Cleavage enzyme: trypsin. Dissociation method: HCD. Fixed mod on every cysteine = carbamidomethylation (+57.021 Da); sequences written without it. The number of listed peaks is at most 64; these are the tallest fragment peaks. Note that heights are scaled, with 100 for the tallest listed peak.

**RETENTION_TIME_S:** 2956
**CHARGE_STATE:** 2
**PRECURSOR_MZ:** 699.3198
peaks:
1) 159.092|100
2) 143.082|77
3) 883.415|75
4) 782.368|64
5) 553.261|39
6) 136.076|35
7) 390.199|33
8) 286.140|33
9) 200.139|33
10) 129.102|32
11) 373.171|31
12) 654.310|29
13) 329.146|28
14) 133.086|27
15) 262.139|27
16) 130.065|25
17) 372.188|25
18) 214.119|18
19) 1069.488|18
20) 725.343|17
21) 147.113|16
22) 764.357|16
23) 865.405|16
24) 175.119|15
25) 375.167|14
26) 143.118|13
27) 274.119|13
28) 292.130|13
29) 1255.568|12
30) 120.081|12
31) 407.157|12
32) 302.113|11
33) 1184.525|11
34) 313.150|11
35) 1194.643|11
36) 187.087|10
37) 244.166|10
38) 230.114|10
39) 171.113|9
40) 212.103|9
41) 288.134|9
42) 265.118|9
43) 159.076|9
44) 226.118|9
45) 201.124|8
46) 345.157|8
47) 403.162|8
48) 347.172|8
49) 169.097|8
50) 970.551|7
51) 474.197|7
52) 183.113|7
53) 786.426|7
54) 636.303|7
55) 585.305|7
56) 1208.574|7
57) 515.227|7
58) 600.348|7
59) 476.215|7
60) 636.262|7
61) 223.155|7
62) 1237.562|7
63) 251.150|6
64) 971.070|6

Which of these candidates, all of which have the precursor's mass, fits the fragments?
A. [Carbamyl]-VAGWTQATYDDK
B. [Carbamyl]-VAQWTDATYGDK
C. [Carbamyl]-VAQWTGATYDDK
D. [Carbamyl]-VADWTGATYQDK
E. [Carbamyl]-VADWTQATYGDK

[Carbamyl]-VADWTGATYQDK, labeled D.

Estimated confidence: 99%
Assigned peaks:
129.10 → y1-H2O
136.08 → immonium Y
143.08 → b1
147.11 → y1
159.08 → int TG
159.09 → immonium W
212.10 → int TGA-H2O
214.12 → b2
230.11 → int TGA
262.14 → y2
265.12 → int TY
274.12 → int DW-CO
288.13 → int WT
292.13 → int YQ
302.11 → int DW
329.15 → b3
345.16 → int WTG
372.19 → y3-H2O
373.17 → y3-NH3
390.20 → y3
403.16 → int DWT
407.16 → int YQD
474.20 → int ADWT
515.23 → b4
553.26 → y4
636.30 → y5-H2O
654.31 → y5
725.34 → y6
764.36 → y7-H2O
782.37 → y7
865.41 → y8-H2O
883.42 → y8
1069.49 → y9
1184.53 → y10
1255.57 → y11